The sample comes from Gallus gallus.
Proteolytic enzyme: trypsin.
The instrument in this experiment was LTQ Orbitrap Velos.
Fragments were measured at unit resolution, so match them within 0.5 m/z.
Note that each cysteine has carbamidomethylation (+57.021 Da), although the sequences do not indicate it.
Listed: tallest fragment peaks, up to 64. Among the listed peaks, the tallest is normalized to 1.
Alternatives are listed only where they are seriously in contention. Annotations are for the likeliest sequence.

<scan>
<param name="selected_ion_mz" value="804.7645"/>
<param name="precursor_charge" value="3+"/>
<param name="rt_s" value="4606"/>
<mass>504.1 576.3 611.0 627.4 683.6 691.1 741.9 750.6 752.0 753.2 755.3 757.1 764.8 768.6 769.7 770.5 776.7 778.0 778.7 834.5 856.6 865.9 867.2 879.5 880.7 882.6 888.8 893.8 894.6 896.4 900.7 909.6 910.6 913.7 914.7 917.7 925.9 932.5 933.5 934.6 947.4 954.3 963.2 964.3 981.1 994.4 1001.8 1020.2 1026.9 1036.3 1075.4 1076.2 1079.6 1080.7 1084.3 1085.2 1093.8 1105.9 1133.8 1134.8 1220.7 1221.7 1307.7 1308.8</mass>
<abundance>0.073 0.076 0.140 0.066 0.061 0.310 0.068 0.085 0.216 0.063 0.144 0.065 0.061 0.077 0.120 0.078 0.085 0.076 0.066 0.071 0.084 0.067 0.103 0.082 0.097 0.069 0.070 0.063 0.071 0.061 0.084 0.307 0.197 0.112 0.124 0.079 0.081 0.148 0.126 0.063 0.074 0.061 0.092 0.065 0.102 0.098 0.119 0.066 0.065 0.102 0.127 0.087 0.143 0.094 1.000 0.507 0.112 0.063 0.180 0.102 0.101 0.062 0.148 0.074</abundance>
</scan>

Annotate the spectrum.
576.3	y5
932.5	y8
1079.6	y9
1307.7	y11
893.8	y16^2+
1036.3	y18^2+
691.1	y18^3+
1093.8	y19^2+
627.4	b5
909.6	b8
1220.7	b11
611.0	b11^2+
1084.3	b19^2+
1133.8	b20^2+
910.6	b8 13C
1080.7	y9 13C
1221.7	b11 13C
1308.8	y11 13C

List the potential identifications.
ILDERPANPVDIFENISKDVK
Conf.: 0.99

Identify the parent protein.
Radial spoke head component 4A (LOC107049033, A0A8V0YSE6), residues 173 to 193.

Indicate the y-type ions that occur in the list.
y5, y8, y9, y11, y16, y18 and y19.